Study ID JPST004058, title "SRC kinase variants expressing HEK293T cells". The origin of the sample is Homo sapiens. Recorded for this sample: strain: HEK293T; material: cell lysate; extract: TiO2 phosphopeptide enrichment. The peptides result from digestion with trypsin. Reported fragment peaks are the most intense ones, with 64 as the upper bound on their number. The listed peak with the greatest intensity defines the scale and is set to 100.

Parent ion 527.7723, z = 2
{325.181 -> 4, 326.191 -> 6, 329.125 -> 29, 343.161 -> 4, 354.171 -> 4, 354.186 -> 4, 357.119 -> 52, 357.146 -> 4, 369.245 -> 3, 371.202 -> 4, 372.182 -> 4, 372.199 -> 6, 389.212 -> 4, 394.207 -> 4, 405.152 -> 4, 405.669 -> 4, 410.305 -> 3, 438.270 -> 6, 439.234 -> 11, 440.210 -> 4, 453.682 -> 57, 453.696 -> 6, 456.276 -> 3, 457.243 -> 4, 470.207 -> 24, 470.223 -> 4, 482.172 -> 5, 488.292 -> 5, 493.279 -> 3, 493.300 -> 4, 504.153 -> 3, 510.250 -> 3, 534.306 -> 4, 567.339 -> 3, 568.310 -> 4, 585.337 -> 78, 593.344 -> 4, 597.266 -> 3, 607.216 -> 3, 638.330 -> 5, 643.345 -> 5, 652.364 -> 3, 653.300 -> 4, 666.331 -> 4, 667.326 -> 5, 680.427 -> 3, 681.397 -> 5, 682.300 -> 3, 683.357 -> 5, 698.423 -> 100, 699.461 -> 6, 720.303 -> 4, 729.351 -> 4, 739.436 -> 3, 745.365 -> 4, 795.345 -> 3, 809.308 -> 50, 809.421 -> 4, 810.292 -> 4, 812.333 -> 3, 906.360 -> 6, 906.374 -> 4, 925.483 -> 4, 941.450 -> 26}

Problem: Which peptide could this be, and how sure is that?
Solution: LY[Phospho]LPVQNK, confident

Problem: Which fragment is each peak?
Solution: y(3) 389.212, y(4) 488.292, y(5) 585.337, y(6) 698.423, y(7) 941.450, b(2) 357.119, b(3) 470.207, b(5) 666.331, y(3)-H2O 371.202, y(3)-NH3 372.182, y(5)-NH3 568.310, y(6)-NH3 681.397, a(2) 329.125, a(5) 638.330, int LPVQ 438.270, int PVQN 439.234

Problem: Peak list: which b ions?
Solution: b2, b3 and b5.